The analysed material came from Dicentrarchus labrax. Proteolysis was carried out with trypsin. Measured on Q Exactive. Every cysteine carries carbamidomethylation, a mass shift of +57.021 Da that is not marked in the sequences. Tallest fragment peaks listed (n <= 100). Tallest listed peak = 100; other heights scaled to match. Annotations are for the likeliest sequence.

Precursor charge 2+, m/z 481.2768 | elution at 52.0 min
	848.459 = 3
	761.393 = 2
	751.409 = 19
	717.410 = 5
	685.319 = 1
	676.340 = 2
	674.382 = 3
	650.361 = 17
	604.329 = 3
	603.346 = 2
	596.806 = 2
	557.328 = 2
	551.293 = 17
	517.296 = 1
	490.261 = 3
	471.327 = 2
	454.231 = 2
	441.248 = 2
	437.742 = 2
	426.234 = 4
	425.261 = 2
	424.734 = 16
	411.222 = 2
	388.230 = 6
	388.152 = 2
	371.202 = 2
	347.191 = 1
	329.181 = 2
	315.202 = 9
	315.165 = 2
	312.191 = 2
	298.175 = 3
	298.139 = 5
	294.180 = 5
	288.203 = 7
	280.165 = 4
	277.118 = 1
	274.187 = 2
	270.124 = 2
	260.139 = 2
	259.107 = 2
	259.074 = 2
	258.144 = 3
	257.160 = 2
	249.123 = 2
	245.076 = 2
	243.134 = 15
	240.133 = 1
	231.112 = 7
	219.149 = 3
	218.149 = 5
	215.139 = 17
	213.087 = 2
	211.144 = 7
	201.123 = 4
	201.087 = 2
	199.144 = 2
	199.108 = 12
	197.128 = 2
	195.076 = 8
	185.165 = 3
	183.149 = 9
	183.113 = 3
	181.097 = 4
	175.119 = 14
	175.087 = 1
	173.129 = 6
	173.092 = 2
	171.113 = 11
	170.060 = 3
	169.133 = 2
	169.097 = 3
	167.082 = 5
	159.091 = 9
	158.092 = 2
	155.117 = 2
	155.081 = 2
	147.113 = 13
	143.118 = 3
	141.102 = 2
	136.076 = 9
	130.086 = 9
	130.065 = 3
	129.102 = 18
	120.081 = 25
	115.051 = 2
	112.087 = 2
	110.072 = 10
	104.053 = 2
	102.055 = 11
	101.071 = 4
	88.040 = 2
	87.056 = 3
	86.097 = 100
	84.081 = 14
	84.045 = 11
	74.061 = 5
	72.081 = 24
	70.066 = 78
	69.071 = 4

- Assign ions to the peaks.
  175.119 is y1; 274.187 is y2; 388.230 is y3; 551.293 is y4; 650.361 is y5; 751.409 is y6; 848.459 is y7; 424.734 is y7++; 211.144 is b2; 312.191 is b3; 158.092 is y1-NH3; 257.160 is y2-NH3; 371.202 is y3-NH3; 294.180 is b3-H2O; 183.149 is a2; 171.113 is int. PT-CO; 173.129 is int. TV-CO; 181.097 is int. PT-H2O; 183.113 is int. TV-H2O; 199.108 is int. PT; 201.123 is int. TV; 280.165 is int. PTV-H2O; 298.175 is int. PTV; 70.066 is imm. P; 72.081 is imm. V; 74.061 is imm. T; 86.097 is imm. L/I; 87.056 is imm. N; 112.087 is imm. R-NH3; 136.076 is imm. Y

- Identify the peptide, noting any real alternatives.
  LPTVYNVR (confidence 0.99)